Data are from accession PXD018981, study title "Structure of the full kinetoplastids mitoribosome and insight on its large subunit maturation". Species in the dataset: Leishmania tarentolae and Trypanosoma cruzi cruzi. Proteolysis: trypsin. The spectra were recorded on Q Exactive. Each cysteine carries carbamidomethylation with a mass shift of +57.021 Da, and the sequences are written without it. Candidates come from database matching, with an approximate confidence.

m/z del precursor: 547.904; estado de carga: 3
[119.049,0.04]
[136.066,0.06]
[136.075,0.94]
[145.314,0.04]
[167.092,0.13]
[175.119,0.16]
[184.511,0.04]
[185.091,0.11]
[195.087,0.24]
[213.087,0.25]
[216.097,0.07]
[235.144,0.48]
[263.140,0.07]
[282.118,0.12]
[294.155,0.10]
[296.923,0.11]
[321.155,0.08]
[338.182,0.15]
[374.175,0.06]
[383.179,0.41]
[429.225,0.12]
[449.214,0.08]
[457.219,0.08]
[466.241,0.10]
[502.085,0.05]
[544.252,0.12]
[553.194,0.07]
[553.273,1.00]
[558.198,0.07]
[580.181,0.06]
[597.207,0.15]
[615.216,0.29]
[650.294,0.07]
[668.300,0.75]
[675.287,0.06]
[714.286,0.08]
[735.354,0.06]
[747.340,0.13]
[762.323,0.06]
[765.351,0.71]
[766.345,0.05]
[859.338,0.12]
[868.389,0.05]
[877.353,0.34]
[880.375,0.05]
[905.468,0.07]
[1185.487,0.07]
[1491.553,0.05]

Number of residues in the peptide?
Residue count: 14.

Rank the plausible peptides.
* YVGHSMSDPDSQYR: 99%

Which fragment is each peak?
175.119 [y1] | 338.182 [y2] | 466.241 [y3] | 553.273 [y4] | 668.300 [y5] | 765.351 [y6] | 383.179 [y6^2+] | 880.375 [y7] | 1185.487 [y10] | 263.140 [b2] | 457.219 [b4] | 544.252 [b5] | 675.287 [b6] | 762.323 [b7] | 877.353 [b8] | 321.155 [y2-17] | 449.214 [y3-17] | 650.294 [y5-18] | 747.340 [y6-18] | 374.175 [y6-18^2+] | 859.338 [b8-18] | 235.144 [a2] | 429.225 [a4] | 167.092 [internal-GH-28] | 185.091 [internal-DP-28] | 195.087 [internal-GH] | 213.087 [internal-DP] | 216.097 [internal-SQ] | 282.118 [internal-GHS] | 294.155 [internal-VGH] | 136.075 [immonium Y]

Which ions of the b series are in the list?
b2, b4, b5, b6, b7 and b8.

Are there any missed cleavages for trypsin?
Zero missed sites.